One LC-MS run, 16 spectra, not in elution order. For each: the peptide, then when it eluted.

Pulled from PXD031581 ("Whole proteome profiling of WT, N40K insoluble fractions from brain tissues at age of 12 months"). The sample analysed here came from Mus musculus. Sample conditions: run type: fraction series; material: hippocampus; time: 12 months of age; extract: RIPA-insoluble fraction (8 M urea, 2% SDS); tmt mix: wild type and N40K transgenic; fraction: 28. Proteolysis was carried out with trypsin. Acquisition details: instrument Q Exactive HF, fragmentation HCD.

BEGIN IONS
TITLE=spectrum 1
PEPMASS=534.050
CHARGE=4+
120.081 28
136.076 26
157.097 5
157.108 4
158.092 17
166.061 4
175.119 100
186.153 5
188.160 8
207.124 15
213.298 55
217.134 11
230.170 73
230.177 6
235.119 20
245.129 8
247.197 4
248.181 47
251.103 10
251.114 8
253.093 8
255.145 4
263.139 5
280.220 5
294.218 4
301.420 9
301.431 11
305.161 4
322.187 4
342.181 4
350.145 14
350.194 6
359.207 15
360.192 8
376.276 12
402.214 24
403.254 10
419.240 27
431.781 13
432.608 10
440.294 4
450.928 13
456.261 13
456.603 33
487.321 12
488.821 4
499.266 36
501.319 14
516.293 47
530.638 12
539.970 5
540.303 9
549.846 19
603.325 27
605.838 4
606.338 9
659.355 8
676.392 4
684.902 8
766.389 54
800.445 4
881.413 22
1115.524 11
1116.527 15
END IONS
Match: [+229.1629]-K[+229.1629]FQRPHDYSPPFR (0.99)
What each peak is: 120.081 -> Imm-F, 136.076 -> Imm-Y, 157.108 -> y1-18, 158.092 -> y1-17, 175.119 -> y1, 207.124 -> internal PH-28, 217.134 -> internal PF-28, 230.170 -> whole tag, 235.119 -> internal PH, 245.129 -> internal PF, 251.103 -> internal YS, 253.093 -> internal HD, 294.218 -> b1(2+), 305.161 -> y2-17, 322.187 -> y2, 342.181 -> internal PPF, 350.145 -> internal PHD, 402.214 -> y3-17, 419.240 -> y3, 431.781 -> b3(2+), 456.603 -> b7(3+), 499.266 -> y4-17, 501.319 -> b4-17(2+), 516.293 -> y4, 539.970 -> b9(3+), 540.303 -> b9(3+) iso1, 549.846 -> b5-17(2+), 603.325 -> y5, 766.389 -> y6, 800.445 -> b9-18(2+), 881.413 -> y7, 1115.524 -> y9, 1116.527 -> y9 iso1
Retention time: 34.5 min

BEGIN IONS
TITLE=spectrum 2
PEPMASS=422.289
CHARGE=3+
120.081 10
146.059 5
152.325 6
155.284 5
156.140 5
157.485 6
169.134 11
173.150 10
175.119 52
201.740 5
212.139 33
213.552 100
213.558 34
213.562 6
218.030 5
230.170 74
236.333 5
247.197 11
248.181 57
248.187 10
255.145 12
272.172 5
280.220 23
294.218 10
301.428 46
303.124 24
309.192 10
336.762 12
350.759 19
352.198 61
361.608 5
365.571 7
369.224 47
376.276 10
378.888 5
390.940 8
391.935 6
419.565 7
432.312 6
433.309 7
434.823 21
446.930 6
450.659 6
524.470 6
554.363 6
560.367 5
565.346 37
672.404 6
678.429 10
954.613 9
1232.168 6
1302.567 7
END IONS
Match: [+229.1629]-K[+229.1629]IPVPPR (0.99)
What each peak is: 175.119 -> y1, 230.170 -> whole tag, 255.145 -> y2-17, 272.172 -> y2, 294.218 -> b1(2+), 350.759 -> b2(2+), 352.198 -> y3-17, 369.224 -> y3, 565.346 -> y5, 678.429 -> y6
Retention time: 38.0 min

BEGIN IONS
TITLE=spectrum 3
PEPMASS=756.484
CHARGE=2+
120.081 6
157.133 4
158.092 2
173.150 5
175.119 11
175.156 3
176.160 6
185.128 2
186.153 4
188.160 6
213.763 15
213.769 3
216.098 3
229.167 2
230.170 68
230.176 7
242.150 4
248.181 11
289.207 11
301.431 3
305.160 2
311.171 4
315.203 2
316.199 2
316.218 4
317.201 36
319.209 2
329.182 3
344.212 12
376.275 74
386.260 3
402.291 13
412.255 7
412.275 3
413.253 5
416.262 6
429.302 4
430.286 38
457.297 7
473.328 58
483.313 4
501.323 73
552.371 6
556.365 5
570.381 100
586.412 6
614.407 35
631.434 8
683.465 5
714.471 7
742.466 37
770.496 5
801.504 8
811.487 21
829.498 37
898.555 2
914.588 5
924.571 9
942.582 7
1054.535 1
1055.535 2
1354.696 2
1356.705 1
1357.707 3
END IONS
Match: [+229.1629]-SLALQSLPPK[+229.1629] (0.99)
What each peak is: 157.133 -> internal LA-28, 185.128 -> internal LA, 216.098 -> internal QS, 230.170 -> whole tag, 242.150 -> internal LQ, 289.207 -> a1, 311.171 -> internal LQS-18, 317.201 -> b1, 329.182 -> internal LQS, 376.275 -> y1, 402.291 -> a2, 412.275 -> b2-18, 430.286 -> b2, 473.328 -> y2, 483.313 -> b3-18, 501.323 -> b3, 552.371 -> y3-18, 570.381 -> y3, 586.412 -> a4, 614.407 -> b4, 683.465 -> y4, 714.471 -> a5, 742.466 -> b5, 770.496 -> y5, 801.504 -> a6, 811.487 -> b6-18, 829.498 -> b6, 898.555 -> y6, 914.588 -> a7, 924.571 -> b7-18, 942.582 -> b7
Retention time: 71.2 min

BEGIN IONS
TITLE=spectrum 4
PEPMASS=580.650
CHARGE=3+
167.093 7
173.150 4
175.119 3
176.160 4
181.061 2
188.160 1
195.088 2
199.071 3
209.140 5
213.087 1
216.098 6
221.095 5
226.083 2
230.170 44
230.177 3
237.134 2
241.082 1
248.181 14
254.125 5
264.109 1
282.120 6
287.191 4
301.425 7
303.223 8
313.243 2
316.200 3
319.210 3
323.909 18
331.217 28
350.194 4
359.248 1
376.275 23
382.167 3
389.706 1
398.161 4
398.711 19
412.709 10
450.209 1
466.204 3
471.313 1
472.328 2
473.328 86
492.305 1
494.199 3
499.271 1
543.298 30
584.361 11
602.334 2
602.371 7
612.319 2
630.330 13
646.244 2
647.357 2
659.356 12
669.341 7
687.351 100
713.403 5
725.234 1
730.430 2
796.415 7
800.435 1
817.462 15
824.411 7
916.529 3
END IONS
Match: [+229.1629]-TPDSGHVSQEPK[+229.1629] (0.99)
What each peak is: 167.093 -> internal GH-28, 195.088 -> internal GH, 209.140 -> internal HV-28, 213.087 -> internal PD, 216.098 -> internal SQ, 230.170 -> whole tag, 237.134 -> internal HV, 264.109 -> internal SGH-18, 282.120 -> internal SGH, 303.223 -> a1, 331.217 -> b1, 359.248 -> y1-17, 376.275 -> y1, 412.709 -> b6(2+), 473.328 -> y2, 494.199 -> internal PDSGH, 543.298 -> b3, 584.361 -> y3-18, 602.334 -> a4, 602.371 -> y3, 612.319 -> b4-18, 630.330 -> b4, 659.356 -> a5, 669.341 -> b5-18, 687.351 -> b5, 713.403 -> y4-17, 730.430 -> y4, 796.415 -> a6, 800.435 -> y5-17, 817.462 -> y5, 824.411 -> b6, 916.529 -> y6
Retention time: 21.2 min

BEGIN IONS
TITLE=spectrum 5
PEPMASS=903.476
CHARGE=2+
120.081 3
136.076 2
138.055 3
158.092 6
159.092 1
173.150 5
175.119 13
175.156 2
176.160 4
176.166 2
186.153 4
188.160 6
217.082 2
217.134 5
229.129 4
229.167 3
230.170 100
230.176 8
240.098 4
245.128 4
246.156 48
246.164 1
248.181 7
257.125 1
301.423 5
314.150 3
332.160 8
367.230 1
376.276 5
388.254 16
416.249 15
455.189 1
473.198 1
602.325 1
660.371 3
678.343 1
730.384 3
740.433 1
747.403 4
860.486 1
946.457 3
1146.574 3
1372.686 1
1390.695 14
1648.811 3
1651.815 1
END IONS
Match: [+229.1629]-WPFSLSEQQLDAR (0.99)
What each peak is: 120.081 -> Imm-F, 158.092 -> y1-17, 159.092 -> Imm-W, 175.119 -> y1, 217.082 -> internal SE, 217.134 -> internal PF-28, 229.129 -> y2-17, 230.170 -> whole tag, 245.128 -> internal PF, 246.156 -> y2, 257.125 -> internal QQ, 314.150 -> internal PFS-18, 332.160 -> internal PFS, 388.254 -> a1, 416.249 -> b1, 473.198 -> internal SEQQ, 602.325 -> y5, 660.371 -> b3, 730.384 -> y6, 747.403 -> b4, 860.486 -> b5, 946.457 -> y8, 1146.574 -> y10, 1372.686 -> y12-18, 1390.695 -> y12
Retention time: 90.8 min

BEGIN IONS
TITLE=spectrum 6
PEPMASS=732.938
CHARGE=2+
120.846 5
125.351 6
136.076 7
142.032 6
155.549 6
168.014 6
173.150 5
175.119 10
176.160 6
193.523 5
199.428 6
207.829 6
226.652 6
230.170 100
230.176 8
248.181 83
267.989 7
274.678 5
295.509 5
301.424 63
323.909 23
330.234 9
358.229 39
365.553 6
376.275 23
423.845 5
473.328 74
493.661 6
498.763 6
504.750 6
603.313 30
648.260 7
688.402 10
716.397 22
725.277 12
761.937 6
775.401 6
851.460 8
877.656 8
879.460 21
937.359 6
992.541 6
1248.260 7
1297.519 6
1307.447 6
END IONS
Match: [+229.1629]-QMNLYIPK[+229.1629] (0.99)
What each peak is: 136.076 -> Imm-Y, 230.170 -> whole tag, 330.234 -> a1, 358.229 -> b1, 376.275 -> y1, 473.328 -> y2, 603.313 -> b3, 688.402 -> a4, 716.397 -> b4, 851.460 -> a5, 879.460 -> b5, 992.541 -> b6
Retention time: 75.5 min

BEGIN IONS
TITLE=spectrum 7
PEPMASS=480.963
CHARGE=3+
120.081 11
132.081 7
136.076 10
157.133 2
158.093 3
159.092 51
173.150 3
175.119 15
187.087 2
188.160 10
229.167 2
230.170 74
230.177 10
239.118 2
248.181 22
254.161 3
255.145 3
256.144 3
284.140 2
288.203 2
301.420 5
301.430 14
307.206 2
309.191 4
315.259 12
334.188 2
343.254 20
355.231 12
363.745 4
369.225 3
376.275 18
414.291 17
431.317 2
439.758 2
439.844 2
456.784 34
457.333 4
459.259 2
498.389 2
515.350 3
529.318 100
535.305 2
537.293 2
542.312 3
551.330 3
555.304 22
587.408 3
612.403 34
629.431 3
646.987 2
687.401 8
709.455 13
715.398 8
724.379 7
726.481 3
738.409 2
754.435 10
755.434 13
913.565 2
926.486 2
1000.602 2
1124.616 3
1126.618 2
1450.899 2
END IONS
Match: [+229.1629]-IADWPPRK[+229.1629] (0.99)
What each peak is: 159.092 -> Imm-W, 230.170 -> whole tag, 254.161 -> internal PR, 256.144 -> internal WP-28, 284.140 -> internal WP, 315.259 -> a1, 343.254 -> b1, 355.231 -> y4-17(2+), 363.745 -> y4(2+), 376.275 -> y1, 414.291 -> b2, 456.784 -> y5(2+), 515.350 -> y2-17, 529.318 -> b3, 537.293 -> internal WPPR, 612.403 -> y3-17, 629.431 -> y3, 687.401 -> a4, 709.455 -> y4-17, 715.398 -> b4, 726.481 -> y4
Retention time: 49.8 min

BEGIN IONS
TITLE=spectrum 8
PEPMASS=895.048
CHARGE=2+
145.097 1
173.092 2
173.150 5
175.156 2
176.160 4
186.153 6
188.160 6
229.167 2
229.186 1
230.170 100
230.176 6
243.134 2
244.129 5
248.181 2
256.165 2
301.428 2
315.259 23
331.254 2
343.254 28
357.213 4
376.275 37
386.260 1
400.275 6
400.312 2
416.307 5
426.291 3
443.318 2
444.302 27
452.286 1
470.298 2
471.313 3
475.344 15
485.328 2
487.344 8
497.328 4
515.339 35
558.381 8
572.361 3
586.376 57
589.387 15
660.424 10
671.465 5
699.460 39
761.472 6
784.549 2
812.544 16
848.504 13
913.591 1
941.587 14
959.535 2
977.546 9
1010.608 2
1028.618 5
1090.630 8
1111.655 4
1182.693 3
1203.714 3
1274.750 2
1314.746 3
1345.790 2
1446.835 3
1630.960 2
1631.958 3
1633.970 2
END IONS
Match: [+229.1629]-LTAALLESTANVK[+229.1629] (0.99)
What each peak is: 145.097 -> internal TA-28, 173.092 -> internal TA, 230.170 -> whole tag, 243.134 -> internal LE, 244.129 -> internal TAA, 256.165 -> internal AAL, 315.259 -> a1, 343.254 -> b1, 357.213 -> internal TAAL, 376.275 -> y1, 416.307 -> a2, 426.291 -> b2-18, 444.302 -> b2, 475.344 -> y2, 487.344 -> a3, 497.328 -> b3-18, 515.339 -> b3, 558.381 -> a4, 572.361 -> y3-17, 586.376 -> b4, 589.387 -> y3, 660.424 -> y4, 671.465 -> a5, 699.460 -> b5, 761.472 -> y5, 784.549 -> a6, 812.544 -> b6, 848.504 -> y6, 913.591 -> a7, 941.587 -> b7, 959.535 -> y7-18, 977.546 -> y7, 1010.608 -> b8-18, 1028.618 -> b8, 1090.630 -> y8, 1111.655 -> b9-18, 1182.693 -> b10-18, 1203.714 -> y9, 1274.750 -> y10, 1314.746 -> b11, 1345.790 -> y11, 1446.835 -> y12
Retention time: 90.3 min

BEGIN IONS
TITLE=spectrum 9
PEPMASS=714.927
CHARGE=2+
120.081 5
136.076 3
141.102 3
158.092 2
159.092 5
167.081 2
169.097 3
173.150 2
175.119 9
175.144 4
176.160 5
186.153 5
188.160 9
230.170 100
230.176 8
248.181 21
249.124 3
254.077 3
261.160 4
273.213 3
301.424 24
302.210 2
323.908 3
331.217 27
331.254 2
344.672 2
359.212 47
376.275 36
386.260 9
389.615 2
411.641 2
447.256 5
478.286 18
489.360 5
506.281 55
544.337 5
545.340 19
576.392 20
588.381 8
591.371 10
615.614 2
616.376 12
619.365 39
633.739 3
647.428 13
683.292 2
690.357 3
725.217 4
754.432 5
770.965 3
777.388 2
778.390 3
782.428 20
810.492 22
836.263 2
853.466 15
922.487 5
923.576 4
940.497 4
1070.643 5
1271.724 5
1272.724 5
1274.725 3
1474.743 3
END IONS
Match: [+229.1629]-EFIYASLK[+229.1629] (0.99)
What each peak is: 120.081 -> Imm-F, 136.076 -> Imm-Y, 230.170 -> whole tag, 261.160 -> internal FI, 331.217 -> a1, 359.212 -> b1, 376.275 -> y1, 478.286 -> a2, 489.360 -> y2, 506.281 -> b2, 576.392 -> y3, 591.371 -> a3, 619.365 -> b3, 647.428 -> y4, 754.432 -> a4, 782.428 -> b4, 810.492 -> y5, 853.466 -> b5, 922.487 -> b6-18, 923.576 -> y6, 940.497 -> b6, 1070.643 -> y7
Retention time: 81.2 min

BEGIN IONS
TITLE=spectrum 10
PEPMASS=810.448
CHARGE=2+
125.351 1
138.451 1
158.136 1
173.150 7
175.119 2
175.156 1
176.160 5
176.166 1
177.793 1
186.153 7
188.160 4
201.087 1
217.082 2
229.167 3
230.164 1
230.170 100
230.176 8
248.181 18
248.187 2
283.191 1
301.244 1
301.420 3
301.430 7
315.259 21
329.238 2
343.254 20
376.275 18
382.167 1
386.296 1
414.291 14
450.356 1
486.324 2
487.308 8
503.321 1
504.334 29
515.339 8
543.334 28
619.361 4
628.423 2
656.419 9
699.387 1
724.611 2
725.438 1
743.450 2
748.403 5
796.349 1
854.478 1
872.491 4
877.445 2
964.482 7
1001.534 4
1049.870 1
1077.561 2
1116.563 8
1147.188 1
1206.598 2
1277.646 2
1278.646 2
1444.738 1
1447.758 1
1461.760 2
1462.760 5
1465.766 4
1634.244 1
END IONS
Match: [+229.1629]-IAELSEEDQK[+229.1629] (0.99)
What each peak is: 201.087 -> internal AE, 217.082 -> internal SE, 230.170 -> whole tag, 315.259 -> a1, 343.254 -> b1, 376.275 -> y1, 386.296 -> a2, 414.291 -> b2, 486.324 -> y2-18, 487.308 -> y2-17, 504.334 -> y2, 515.339 -> a3, 543.334 -> b3, 619.361 -> y3, 628.423 -> a4, 656.419 -> b4, 725.438 -> b5-18, 743.450 -> b5, 748.403 -> y4, 854.478 -> b6-18, 872.491 -> b6, 877.445 -> y5, 964.482 -> y6, 1001.534 -> b7, 1077.561 -> y7, 1116.563 -> b8, 1206.598 -> y8, 1277.646 -> y9, 1278.646 -> y9 iso1
Retention time: 47.1 min

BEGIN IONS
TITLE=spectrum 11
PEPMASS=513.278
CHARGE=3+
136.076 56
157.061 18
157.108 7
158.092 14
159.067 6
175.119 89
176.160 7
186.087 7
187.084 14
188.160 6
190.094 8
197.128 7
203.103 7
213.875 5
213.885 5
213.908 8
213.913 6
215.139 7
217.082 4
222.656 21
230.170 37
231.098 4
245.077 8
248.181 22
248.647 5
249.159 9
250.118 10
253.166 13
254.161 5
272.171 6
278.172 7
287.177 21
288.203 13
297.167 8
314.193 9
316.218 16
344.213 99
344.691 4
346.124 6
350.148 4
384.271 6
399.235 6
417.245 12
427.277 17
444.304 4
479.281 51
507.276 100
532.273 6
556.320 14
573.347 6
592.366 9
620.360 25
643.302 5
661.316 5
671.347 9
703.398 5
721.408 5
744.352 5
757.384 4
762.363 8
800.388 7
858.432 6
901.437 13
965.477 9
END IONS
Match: [+229.1629]-NYITEDELRR (0.99)
What each peak is: 136.076 -> Imm-Y, 157.108 -> y1-18, 158.092 -> y1-17, 175.119 -> y1, 197.128 -> internal IT-18, 203.103 -> internal TE-28, 215.139 -> internal IT, 217.082 -> internal ED-28, 222.656 -> y3(2+), 230.170 -> whole tag, 231.098 -> internal TE, 245.077 -> internal ED, 278.172 -> y4-18(2+), 287.177 -> y4(2+), 314.193 -> y2-17, 316.218 -> a1, 344.213 -> b1, 344.691 -> y5(2+), 346.124 -> internal TED, 399.235 -> internal ELR, 427.277 -> y3-17, 444.304 -> y3, 479.281 -> a2, 507.276 -> b2, 556.320 -> y4-17, 573.347 -> y4, 592.366 -> a3, 620.360 -> b3, 671.347 -> y5-17, 703.398 -> b4-18, 721.408 -> b4, 800.388 -> y6-17, 901.437 -> y7-17, 965.477 -> b6
Retention time: 33.4 min

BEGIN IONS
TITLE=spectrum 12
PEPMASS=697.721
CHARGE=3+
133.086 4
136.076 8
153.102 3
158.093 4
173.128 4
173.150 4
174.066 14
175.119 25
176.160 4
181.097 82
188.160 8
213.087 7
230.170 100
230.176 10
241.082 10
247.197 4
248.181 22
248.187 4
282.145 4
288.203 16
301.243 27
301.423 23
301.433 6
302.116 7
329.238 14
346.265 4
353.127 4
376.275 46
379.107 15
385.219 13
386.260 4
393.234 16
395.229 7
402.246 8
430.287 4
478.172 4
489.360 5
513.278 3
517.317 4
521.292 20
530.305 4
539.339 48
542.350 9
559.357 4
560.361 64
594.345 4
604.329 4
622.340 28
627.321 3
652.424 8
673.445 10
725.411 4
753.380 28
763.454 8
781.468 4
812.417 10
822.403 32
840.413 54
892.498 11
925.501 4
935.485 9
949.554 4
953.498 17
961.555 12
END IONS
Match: [+229.1629]-YQTMSILPM[+15.9949]ELYK[+229.1629] (0.90)
What each peak is: 136.076 -> Imm-Y, 230.170 -> whole tag, 376.275 -> y1, 393.234 -> b1, 513.278 -> y6(2+), 521.292 -> b2, 539.339 -> y2, 594.345 -> a3, 604.329 -> b3-18, 622.340 -> b3, 652.424 -> y3, 753.380 -> b4, 763.454 -> y4-18, 781.468 -> y4, 812.417 -> a5, 822.403 -> b5-18, 840.413 -> b5, 925.501 -> a6, 935.485 -> b6-18, 953.498 -> b6, 961.555 -> y6-64
Retention time: 84.7 min

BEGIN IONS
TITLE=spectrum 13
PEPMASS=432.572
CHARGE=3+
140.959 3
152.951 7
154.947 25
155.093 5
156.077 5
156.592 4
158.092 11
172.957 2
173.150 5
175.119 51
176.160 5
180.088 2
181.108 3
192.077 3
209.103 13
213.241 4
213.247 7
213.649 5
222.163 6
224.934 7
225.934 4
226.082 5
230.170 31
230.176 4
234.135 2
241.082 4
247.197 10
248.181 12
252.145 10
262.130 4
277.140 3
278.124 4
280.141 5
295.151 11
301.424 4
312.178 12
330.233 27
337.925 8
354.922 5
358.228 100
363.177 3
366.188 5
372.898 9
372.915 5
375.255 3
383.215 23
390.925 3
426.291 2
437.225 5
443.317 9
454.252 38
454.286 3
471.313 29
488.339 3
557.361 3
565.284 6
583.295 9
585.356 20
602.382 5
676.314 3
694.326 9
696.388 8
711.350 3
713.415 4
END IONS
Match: [+229.1629]-QINQEAAHR (0.99)
What each peak is: 156.592 -> y2(2+), 158.092 -> y1-17, 175.119 -> y1, 181.108 -> internal AH-28, 209.103 -> internal AH, 230.170 -> whole tag, 280.141 -> internal AAH, 295.151 -> y2-17, 312.178 -> y2, 330.233 -> a1, 358.228 -> b1, 366.188 -> y3-17, 383.215 -> y3, 437.225 -> y4-17, 443.317 -> a2, 454.252 -> y4, 454.286 -> b2-17, 471.313 -> b2, 557.361 -> a3, 565.284 -> y5-18, 583.295 -> y5, 585.356 -> b3, 694.326 -> y6-17, 696.388 -> b4-17, 711.350 -> y6, 713.415 -> b4
Retention time: 16.2 min

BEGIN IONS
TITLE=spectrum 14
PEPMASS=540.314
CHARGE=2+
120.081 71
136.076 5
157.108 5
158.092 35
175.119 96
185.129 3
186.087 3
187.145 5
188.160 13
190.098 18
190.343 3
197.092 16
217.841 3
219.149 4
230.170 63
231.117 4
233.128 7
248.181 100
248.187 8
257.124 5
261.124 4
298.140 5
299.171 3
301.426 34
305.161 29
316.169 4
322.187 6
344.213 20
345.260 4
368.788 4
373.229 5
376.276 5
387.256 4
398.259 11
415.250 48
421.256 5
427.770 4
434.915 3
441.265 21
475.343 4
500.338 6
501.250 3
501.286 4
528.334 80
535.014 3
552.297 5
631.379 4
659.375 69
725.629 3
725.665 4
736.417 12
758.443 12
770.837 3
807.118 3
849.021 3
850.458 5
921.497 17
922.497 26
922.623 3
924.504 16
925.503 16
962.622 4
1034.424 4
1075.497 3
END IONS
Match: [+229.1629]-NALMVFR (0.99)
What each peak is: 120.081 -> Imm-F, 157.108 -> y1-18, 158.092 -> y1-17, 175.119 -> y1, 185.129 -> internal AL, 230.170 -> whole tag, 231.117 -> internal MV, 305.161 -> y2-17, 316.169 -> internal ALM, 322.187 -> y2, 344.213 -> b1, 387.256 -> a2, 415.250 -> b2, 421.256 -> y3, 500.338 -> a3, 528.334 -> b3, 552.297 -> y4, 631.379 -> a4, 659.375 -> b4, 736.417 -> y6, 758.443 -> b5
Retention time: 60.6 min

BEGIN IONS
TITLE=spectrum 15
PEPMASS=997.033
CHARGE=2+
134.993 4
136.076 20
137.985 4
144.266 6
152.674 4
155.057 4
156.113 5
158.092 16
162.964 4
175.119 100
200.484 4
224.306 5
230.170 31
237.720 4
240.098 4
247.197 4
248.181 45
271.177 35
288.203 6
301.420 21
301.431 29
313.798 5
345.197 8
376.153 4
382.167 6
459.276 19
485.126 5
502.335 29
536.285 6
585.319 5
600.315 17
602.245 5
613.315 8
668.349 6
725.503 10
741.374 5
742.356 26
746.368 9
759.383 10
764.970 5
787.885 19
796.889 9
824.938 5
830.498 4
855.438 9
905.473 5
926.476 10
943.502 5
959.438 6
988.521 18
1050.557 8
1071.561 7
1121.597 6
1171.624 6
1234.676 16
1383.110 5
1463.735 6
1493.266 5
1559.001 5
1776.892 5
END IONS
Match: [+229.1629]-DREELAQQYETILR (0.99)
What each peak is: 136.076 -> Imm-Y, 158.092 -> y1-17, 175.119 -> y1, 230.170 -> whole tag, 271.177 -> y2-17, 288.203 -> y2, 345.197 -> b1, 502.335 -> y4, 536.285 -> b7(2+), 600.315 -> b8(2+), 613.315 -> b3-17, 741.374 -> b4-18, 742.356 -> b4-17, 746.368 -> b10(2+), 759.383 -> b4, 787.885 -> b11-18(2+), 796.889 -> b11(2+), 824.938 -> y13(2+), 855.438 -> b5-17, 905.473 -> y7-17, 926.476 -> b6-17, 943.502 -> b6, 988.521 -> parent-17(2+), 1050.557 -> y8, 1071.561 -> b7, 1121.597 -> y9, 1234.676 -> y10
Retention time: 60.4 min

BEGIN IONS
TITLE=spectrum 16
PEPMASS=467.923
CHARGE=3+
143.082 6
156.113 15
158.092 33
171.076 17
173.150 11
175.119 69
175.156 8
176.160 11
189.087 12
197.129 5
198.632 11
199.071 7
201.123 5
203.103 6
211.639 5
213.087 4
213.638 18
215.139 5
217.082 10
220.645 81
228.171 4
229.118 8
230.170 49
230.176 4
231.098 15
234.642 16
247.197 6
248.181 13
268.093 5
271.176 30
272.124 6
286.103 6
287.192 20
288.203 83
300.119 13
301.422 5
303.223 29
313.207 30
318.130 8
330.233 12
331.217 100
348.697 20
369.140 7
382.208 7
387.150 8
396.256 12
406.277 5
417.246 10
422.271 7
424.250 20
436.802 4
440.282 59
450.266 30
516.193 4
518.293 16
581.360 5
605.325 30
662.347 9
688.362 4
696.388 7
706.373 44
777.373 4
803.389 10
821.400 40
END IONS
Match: [+229.1629]-THIDTSTELR (0.99)
What each peak is: 158.092 -> y1-17, 171.076 -> internal TS-18, 175.119 -> y1, 189.087 -> internal TS, 199.071 -> internal DT-18, 201.123 -> internal ID-28, 203.103 -> internal TE-28, 213.087 -> internal TE-18, 217.082 -> internal DT, 229.118 -> internal ID, 230.170 -> whole tag, 231.098 -> internal TE, 234.642 -> b2(2+), 271.176 -> y2-17, 288.203 -> y2, 300.119 -> internal STE-18, 303.223 -> a1, 318.130 -> internal STE, 331.217 -> b1, 348.697 -> b4(2+), 417.246 -> y3, 440.282 -> a2, 450.266 -> b2-18, 518.293 -> y4, 581.360 -> b3, 605.325 -> y5, 688.362 -> y6-18, 696.388 -> b4, 706.373 -> y6, 803.389 -> y7-18, 821.400 -> y7
Retention time: 25.2 min